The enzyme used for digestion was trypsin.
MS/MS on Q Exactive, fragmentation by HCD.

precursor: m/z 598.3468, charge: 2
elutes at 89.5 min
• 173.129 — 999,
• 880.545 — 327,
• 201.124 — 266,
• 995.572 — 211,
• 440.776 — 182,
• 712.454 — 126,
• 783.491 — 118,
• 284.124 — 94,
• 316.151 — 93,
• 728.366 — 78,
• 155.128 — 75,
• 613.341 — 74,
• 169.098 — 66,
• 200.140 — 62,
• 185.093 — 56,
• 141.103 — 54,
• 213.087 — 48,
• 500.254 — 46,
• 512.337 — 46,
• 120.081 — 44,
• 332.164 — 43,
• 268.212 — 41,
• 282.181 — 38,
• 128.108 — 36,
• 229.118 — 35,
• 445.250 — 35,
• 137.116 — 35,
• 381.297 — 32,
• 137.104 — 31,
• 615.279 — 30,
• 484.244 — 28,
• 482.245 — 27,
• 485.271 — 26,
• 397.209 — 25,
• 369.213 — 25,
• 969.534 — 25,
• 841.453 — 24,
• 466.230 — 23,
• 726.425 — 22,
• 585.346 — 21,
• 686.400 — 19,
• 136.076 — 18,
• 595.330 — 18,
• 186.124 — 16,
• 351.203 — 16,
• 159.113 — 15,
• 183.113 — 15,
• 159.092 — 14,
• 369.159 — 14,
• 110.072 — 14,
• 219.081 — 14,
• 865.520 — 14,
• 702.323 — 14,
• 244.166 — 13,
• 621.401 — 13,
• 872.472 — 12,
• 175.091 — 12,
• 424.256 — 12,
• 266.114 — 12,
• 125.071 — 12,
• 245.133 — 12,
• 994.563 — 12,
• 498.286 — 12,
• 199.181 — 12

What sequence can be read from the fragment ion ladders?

For precursor m/z 598.3468 and charge 2+: neutral mass 1194.679 Da.

From a start of water plus a proton (19.018), the y ions read from the C-terminal end:
y1 155.128: +136.110 = K(+8.01)
y2 268.212: +113.084 = L/I
y3 381.297: +113.085 = L/I
y4 512.337: +131.040 = M
y6 712.454: +200.117 = a gap that may be L/I + S, or T + V (this step gives no order)
y7 783.491: +71.037 = A
y8 880.545: +97.054 = P
y9 995.572: +115.027 = D
Whole peptide (MH+) minus the last y ion: 200.11 = a gap that may be L/I + S, or T + V (this step gives no order)

We read the b series from the N-terminus, starting from a proton (1.007):
b2 201.124: +200.117 = a gap that may be L/I + S, or T + V (this step gives no order)
b3 316.151: +115.027 = D
b5 484.244: +168.093 = a gap that may be A + P (this step gives no order)

So far the sequence reads <200.117>DPA<200.117>MLLK(+8), with masses in place of the unread parts. Mass does not tell L from I, so L stands for either.

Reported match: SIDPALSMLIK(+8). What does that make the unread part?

200.117 Da is SI, whose residues add up to 200.116.
200.117 Da is LS, whose residues add up to 200.116.
Its calculated mass is 1194.677 Da, and the precursor gives 1194.679.

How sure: firm
Annotated peaks: y1-18 = 137.116 | int(PA-28) = 141.103 | y1 = 155.128 | int(PA) = 169.098 | a2 = 173.129 | b2-18 = 183.113 | int(DP-28) = 185.093 | b2 = 201.124 | int(DP) = 213.087 | int(SM) = 219.081 | int(ID) = 229.118 | int(ML) = 245.133 | y2 = 268.212 | int(PAL) = 282.181 | int(DPA) = 284.124 | b3 = 316.151 | int(LSM) = 332.164 | int(PALS) = 369.213 | y3 = 381.297 | int(IDPA) = 397.209 | y8(2+) = 440.776 | int(LSML) = 445.250 | b5-18 = 466.230 | b5 = 484.244 | y9(2+) = 498.286 | int(PALSM) = 500.254 | y4 = 512.337 | int(PALSML) = 613.341 | y6 = 712.454 | y7 = 783.491 | y8 = 880.545 | y9 = 995.572